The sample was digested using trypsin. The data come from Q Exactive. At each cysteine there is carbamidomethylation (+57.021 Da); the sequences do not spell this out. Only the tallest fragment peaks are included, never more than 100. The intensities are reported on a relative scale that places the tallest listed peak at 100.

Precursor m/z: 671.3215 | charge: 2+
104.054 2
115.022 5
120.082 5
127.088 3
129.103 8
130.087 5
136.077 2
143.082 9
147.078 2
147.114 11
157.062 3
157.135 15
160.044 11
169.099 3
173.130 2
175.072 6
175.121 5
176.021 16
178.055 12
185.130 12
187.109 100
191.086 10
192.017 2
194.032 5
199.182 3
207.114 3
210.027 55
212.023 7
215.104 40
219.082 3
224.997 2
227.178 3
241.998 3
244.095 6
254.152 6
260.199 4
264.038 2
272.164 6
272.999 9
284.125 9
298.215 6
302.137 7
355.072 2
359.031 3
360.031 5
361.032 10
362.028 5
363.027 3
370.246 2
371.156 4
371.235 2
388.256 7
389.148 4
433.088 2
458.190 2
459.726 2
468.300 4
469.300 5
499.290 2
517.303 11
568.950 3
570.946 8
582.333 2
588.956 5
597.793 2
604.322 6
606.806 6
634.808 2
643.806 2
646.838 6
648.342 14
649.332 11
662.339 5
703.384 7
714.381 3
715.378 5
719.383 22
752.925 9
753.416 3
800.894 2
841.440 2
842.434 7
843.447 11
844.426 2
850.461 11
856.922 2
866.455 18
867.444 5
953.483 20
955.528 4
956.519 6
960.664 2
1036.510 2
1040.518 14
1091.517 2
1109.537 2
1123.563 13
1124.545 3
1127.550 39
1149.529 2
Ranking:
1. DVSSSFAMEQIK: firm, 99%
Elemental formula: C57H92N14O21S
Theoretical neutral mass: 1340.6282 Da
Mass error: +0.2 ppm
Share of listed intensity explained: 45%
Precursor neutral mass: 1340.628 Da
Residues whose order the peaks leave open: D1-V2
Fragment matches: 104.054 Imm-M, 120.082 Imm-F, 129.103 y1-H2O, 130.087 y1-NH3, 147.078 internal SS-CO, 147.114 y1, 157.062 internal SS-H2O, 175.072 internal SS, 187.109 a2, 215.104 b2, 260.199 y2, 284.125 b3-H2O, 302.137 b3, 370.246 y3-H2O, 371.156 b4-H2O, 371.235 y3-NH3, 388.256 y3, 458.190 b5-H2O, 499.290 y4-H2O, 517.303 y4, 648.342 y5, 719.383 y6, 866.455 y7, 953.483 y8, 1040.518 y9, 1109.537 y10-H2O, 1127.550 y10